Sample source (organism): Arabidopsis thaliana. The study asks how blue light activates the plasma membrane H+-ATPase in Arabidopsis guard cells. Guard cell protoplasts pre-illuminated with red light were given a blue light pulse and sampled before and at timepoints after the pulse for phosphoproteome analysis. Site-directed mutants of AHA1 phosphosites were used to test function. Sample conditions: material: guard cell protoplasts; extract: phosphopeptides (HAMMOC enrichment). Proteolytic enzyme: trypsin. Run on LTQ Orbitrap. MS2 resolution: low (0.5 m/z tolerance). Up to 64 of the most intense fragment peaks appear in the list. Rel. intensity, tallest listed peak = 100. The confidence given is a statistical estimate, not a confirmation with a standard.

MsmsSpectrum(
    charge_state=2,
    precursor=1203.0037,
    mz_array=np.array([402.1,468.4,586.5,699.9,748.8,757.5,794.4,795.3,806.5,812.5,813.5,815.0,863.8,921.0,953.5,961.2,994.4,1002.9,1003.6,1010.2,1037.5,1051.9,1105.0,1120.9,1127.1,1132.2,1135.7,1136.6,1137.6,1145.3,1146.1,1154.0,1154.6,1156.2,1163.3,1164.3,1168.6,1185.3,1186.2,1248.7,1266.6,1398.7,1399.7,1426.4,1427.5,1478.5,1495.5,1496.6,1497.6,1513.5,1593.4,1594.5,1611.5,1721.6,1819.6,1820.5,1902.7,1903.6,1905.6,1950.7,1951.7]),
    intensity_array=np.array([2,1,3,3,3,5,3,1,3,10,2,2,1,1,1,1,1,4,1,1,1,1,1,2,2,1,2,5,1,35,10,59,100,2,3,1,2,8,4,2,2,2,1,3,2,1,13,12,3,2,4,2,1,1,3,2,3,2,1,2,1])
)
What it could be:
1) [Acetyl]-MEVYNDDTEMRS[Phospho]PETQPIK (99%)
Precursor mass error: -1.5 ppm
Share of listed intensity explained: 36%
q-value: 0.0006
Peak labels: y5 = 586.5; y12-H3PO4^2+ = 699.9; y13-H3PO4^2+ = 757.5; y13^2+ = 806.5; y7 = 812.5; y7 isotope = 813.5; y9-H3PO4 = 1037.5; precursor-H3PO4^2+ = 1154.0; y10-H3PO4 = 1168.6; y12-H3PO4 = 1398.7; y12-H3PO4 isotope = 1399.7; b11 = 1426.4; b11 isotope = 1427.5; b12-H3PO4 = 1495.5; y13-H3PO4 = 1513.5; b12 = 1593.4; b14-H3PO4 = 1721.6; b14 = 1819.6; b14 isotope = 1820.5; b15-H2O = 1902.7; b16-H3PO4 = 1950.7; b16-H3PO4 isotope = 1951.7